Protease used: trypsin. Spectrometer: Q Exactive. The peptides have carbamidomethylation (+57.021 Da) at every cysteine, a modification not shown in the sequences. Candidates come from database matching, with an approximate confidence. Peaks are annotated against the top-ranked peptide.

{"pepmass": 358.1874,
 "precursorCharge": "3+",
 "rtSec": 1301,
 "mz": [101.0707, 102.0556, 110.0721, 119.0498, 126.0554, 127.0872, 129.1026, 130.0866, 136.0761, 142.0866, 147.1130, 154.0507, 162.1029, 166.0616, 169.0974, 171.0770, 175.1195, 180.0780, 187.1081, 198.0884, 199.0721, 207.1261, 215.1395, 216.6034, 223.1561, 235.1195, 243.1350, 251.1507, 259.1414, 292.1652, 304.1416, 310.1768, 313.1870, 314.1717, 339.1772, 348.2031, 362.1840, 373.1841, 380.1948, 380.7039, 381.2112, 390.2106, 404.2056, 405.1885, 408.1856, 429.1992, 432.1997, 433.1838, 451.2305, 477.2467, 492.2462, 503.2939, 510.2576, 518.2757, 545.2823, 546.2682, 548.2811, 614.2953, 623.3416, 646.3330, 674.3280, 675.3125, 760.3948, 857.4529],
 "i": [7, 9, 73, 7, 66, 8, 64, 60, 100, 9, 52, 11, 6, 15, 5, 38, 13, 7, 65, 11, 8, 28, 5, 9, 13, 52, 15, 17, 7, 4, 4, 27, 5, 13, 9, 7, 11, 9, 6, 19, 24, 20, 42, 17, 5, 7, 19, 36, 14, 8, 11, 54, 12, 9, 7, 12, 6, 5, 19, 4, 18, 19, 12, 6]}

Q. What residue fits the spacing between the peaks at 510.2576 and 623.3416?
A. The step is 113.0840; leucine or isoleucine (L/I) has residue mass 113.0841 and matches it.

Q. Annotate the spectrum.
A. 147.1130 y(1) +K, 310.1768 y(2) +Y, 381.2112 y(3) +A, 510.2576 y(4) +E, 623.3416 y(5) +L, 760.3948 y(6) +H, 380.7039 y(6)^2, 857.4529 y(7) +P, 129.1026 y(1)-H2O, 130.0866 y(1)-NH3, 292.1652 y(2)-H2O, 492.2462 y(4)-H2O, 198.0884 b(2)-H2O, 199.0721 b(2)-NH3, 432.1997 b(4)-H2O, 433.1838 b(4)-NH3, 216.6034 b(4)-H2O^2, 545.2823 b(5)-H2O, 546.2682 b(5)-NH3, 674.3280 b(6)-H2O, 675.3125 b(6)-NH3, 373.1841 b(7)-H2O^2, 101.0707 a(1), 207.1261 int. PH-CO, 215.1395 int. LE-CO, 223.1561 int. HL-CO, 235.1195 int. PH, 243.1350 int. LE, 251.1507 int. HL, 314.1717 int. LEA, 348.2031 int. PHL, 362.1840 int. HLE-H2O, 380.1948 int. HLE, 451.2305 int. HLEA, 477.2467 int. PHLE, 548.2811 int. PHLEA, 102.0556 imm. E, 110.0721 imm. H, 136.0761 imm. Y

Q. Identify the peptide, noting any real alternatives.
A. QSPHLEAYK (0.99)

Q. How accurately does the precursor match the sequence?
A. The theoretical m/z is 358.1856, which gives an error of +5.1 ppm.

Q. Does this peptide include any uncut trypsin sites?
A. Missed cleavages: none.

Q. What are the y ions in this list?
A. y1, y2, y3, y4, y5, y6 and y7.